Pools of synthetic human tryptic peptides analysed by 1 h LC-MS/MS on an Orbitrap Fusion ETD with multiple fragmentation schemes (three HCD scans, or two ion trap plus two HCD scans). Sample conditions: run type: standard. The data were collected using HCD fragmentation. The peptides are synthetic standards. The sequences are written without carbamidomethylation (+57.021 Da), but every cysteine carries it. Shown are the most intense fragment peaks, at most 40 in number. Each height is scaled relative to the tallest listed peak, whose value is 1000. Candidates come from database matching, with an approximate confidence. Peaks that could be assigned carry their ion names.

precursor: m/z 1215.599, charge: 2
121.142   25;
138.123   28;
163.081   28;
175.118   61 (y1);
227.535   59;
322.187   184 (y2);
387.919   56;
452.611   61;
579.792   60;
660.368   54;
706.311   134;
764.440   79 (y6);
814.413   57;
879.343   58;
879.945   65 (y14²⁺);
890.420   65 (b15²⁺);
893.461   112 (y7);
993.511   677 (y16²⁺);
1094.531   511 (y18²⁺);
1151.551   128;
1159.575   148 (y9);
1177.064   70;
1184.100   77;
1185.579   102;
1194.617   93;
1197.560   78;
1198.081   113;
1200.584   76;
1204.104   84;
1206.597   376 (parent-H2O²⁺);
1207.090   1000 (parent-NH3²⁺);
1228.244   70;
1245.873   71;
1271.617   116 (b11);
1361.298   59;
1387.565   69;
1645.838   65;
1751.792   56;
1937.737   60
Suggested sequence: LESDVQRISNEHEELISEFR [90%]
PTMs: none
Chemical formula: C103H164N30O38
Intensity explained: 64%